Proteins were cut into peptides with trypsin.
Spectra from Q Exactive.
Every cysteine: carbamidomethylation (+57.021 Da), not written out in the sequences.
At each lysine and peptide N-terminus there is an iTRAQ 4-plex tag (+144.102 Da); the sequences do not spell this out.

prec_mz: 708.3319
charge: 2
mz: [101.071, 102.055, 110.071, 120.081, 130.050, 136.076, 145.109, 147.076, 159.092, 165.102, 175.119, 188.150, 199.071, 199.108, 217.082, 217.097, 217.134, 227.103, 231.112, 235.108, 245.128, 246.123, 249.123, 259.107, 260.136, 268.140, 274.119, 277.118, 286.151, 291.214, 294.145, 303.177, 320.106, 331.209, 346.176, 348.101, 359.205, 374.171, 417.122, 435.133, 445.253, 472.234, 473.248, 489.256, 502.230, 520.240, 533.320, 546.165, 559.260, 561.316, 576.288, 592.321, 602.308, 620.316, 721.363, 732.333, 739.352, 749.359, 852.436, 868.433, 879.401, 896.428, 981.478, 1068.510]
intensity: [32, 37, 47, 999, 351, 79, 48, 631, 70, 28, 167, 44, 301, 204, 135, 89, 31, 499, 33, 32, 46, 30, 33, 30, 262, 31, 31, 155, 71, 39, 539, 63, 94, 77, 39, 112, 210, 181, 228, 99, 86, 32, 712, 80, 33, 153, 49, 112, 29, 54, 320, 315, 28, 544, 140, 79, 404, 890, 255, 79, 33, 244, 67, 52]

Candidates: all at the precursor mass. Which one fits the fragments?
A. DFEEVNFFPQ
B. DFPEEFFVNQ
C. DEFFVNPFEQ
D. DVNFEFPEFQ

DVNFEFPEFQ, option D. How many b and y ions does each candidate match? 2 for A, 2 for B, 4 for C and 9 for D.

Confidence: 0.99
Annotation:
  101.071 immonium Q
  102.055 immonium E
  120.081 immonium F
  130.050 y1-NH3
  145.109 whole tag
  147.076 y1
  199.108 internal-PE-CO
  217.134 internal-FP-CO
  227.103 internal-PE
  245.128 internal-FP
  260.136 b1
  277.118 y2-NH3
  294.145 y2
  331.209 a2
  359.205 b2
  374.171 internal-EFP
  445.253 a3
  473.248 b3
  502.230 y4-H2O
  520.240 y4
  592.321 a4
  602.308 b4-H2O
  620.316 b4
  721.363 a5
  732.333 b5-NH3
  749.359 b5
  868.433 a6
  879.401 b6-NH3
  896.428 b6